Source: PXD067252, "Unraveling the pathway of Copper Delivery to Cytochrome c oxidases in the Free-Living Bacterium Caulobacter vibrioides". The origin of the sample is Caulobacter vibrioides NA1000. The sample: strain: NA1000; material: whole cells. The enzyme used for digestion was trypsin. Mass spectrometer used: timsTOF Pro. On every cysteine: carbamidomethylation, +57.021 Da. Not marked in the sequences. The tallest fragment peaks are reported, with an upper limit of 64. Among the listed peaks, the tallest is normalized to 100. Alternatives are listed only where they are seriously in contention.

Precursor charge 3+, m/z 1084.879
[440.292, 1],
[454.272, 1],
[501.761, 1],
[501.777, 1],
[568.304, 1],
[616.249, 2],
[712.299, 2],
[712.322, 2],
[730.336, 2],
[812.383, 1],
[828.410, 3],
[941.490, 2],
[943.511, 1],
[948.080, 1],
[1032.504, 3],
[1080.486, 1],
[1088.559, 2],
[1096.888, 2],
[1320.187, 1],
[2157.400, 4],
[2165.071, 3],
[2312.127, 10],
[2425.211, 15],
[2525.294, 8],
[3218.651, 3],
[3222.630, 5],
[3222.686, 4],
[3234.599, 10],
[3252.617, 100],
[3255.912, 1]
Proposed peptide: GLDDNTLVIFTSDNGGANYIGLPDINKPYR - 60%
Assignments:
[440.292, 1] "unassigned",
[454.272, 1] "unassigned",
[501.761, 1] "unassigned",
[501.777, 1] "y8++",
[568.304, 1] "internal PDINK",
[616.249, 2] "b6+",
[712.299, 2] "unassigned",
[712.322, 2] "b7-NH3+",
[730.336, 2] "unassigned",
[812.383, 1] "unassigned",
[828.410, 3] "b8+",
[941.490, 2] "b9+",
[943.511, 1] "unassigned",
[948.080, 1] "unassigned",
[1032.504, 3] "y19++",
[1080.486, 1] "unassigned",
[1088.559, 2] "b10+",
[1096.888, 2] "unassigned",
[1320.187, 1] "unassigned",
[2157.400, 4] "unassigned",
[2165.071, 3] "y20+",
[2312.127, 10] "y21+",
[2425.211, 15] "y22+",
[2525.294, 8] "unassigned",
[3218.651, 3] "unassigned",
[3222.630, 5] "unassigned",
[3222.686, 4] "unassigned",
[3234.599, 10] "unassigned",
[3252.617, 100] "prec+",
[3255.912, 1] "unassigned"